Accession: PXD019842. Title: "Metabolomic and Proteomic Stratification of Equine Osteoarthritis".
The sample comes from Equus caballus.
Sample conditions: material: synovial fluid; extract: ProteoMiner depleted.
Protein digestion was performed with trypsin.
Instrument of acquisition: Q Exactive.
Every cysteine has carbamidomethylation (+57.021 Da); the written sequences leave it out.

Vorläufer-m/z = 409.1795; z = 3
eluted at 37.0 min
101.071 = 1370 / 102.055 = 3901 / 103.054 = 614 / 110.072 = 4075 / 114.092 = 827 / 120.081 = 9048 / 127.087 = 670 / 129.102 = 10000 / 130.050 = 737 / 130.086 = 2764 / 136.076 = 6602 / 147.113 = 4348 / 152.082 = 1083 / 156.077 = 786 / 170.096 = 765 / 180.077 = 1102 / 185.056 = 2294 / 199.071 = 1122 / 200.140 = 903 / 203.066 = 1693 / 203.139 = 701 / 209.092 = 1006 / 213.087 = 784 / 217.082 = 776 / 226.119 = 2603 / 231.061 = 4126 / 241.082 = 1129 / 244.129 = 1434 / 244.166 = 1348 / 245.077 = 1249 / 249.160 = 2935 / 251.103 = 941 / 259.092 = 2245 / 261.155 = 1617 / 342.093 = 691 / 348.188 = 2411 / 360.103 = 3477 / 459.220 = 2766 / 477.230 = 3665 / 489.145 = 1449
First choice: DDEEFIESNK (high)
Formula: C51H76N12O23; Calculated mass: 1224.5146 Da; Precursor mass error: +1.7 ppm; Share of listed intensity explained: 65%; Source protein: Ceruloplasmin (CP, F6PQ46); Protein's organism: Equus caballus; Precursor neutral mass: 1224.517 Da; Residues the ladder does not order: F5-I6
Annotation:
101.071 = 1370 = unassigned / 102.055 = 3901 = imm E / 103.054 = 614 = unassigned / 110.072 = 4075 = unassigned / 114.092 = 827 = unassigned / 120.081 = 9048 = imm F / 127.087 = 670 = unassigned / 129.102 = 10000 = y1-H2O / 130.050 = 737 = unassigned / 130.086 = 2764 = y1-NH3 / 136.076 = 6602 = unassigned / 147.113 = 4348 = y1 / 152.082 = 1083 = unassigned / 156.077 = 786 = unassigned / 170.096 = 765 = unassigned / 180.077 = 1102 = unassigned / 185.056 = 2294 = unassigned / 199.071 = 1122 = int ES-H2O / 200.140 = 903 = unassigned / 203.066 = 1693 = a2 / 203.139 = 701 = unassigned / 209.092 = 1006 = unassigned / 213.087 = 784 = unassigned / 217.082 = 776 = int ES / 226.119 = 2603 = unassigned / 231.061 = 4126 = b2 / 241.082 = 1129 = int EE-H2O / 244.129 = 1434 = y2-NH3 / 244.166 = 1348 = unassigned / 245.077 = 1249 = int DE / 249.160 = 2935 = unassigned / 251.103 = 941 = unassigned / 259.092 = 2245 = int EE / 261.155 = 1617 = y2 / 342.093 = 691 = b3-H2O / 348.188 = 2411 = y3 / 360.103 = 3477 = b3 / 459.220 = 2766 = y4-H2O / 477.230 = 3665 = y4 / 489.145 = 1449 = b4